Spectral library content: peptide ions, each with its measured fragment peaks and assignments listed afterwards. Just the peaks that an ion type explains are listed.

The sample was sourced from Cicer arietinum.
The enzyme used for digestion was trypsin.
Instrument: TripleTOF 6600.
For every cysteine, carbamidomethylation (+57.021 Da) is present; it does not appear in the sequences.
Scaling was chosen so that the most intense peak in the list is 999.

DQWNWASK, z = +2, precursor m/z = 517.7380
(227.0677;372) (b2-NH3)
(234.1489;248) (y2)
(244.0938;876) (b2)
(305.1785;248) (y3)
(451.2243;248) (y7-H2O 2+)
(491.2539;372) (y4)
(605.3001;304) (y5)
(791.3796;999) (y6)
Reliability: high, 99%

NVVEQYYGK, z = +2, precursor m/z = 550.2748
(186.1249;719) (a2)
(204.1340;80) (y2)
(214.1195;360) (b2)
(296.1638;80) (b3-NH3)
(313.1920;80) (b3)
(367.1984;120) (y3)
(530.2578;80) (y4)
(658.3169;120) (y5)
(787.3676;280) (y6)
(886.4299;999) (y7)
Reliability: high, 99%